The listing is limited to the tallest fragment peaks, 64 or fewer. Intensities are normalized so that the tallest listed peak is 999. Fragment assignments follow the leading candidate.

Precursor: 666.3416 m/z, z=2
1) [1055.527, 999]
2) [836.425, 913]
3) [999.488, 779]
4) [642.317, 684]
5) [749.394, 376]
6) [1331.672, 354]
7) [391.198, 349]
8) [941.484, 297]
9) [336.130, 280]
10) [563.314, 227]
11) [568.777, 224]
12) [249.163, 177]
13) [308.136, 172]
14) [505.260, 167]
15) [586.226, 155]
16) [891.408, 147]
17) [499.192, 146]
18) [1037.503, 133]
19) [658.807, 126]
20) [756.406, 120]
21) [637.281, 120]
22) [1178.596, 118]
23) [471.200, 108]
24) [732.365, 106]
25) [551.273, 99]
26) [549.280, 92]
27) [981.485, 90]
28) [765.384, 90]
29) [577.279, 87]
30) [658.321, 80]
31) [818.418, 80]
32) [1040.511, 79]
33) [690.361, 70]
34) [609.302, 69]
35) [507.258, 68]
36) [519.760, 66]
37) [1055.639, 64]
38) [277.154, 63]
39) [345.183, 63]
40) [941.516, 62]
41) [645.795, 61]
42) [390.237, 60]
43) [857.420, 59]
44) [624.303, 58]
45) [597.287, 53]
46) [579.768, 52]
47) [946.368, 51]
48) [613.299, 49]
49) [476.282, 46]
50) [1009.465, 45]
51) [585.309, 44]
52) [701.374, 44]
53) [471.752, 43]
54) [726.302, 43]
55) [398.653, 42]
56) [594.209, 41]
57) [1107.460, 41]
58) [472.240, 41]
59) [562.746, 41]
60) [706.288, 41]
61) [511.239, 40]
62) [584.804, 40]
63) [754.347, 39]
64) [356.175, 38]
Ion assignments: 1055.527 y9 | 999.488 b8 | 642.317 y6 | 1331.672 precursor | 391.198 b3 | 941.484 y8 | 249.163 a2 | 505.260 y5 | 1037.503 y9-18 | 551.273 int(NWIH) | 549.280 a4 | 577.279 b4 | 690.361 b5 | 519.760 y9-17^2 | 277.154 b2 | 390.237 y4 | 624.303 y6-18 | 585.309 y10^2 iso1 | 584.804 y10^2
What it could be:
#1 YINWIHDGSVK 0.99
Modified residues: none
Elemental formula: C62H90N16O17
Precursor mass error: +1.2 ppm
Cleavages seen: 8 of 10
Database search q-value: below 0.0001
Order not shown by the fragments: S9-K11

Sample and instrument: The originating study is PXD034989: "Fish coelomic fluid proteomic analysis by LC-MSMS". Protease: trypsin. Measured on timsTOF Pro.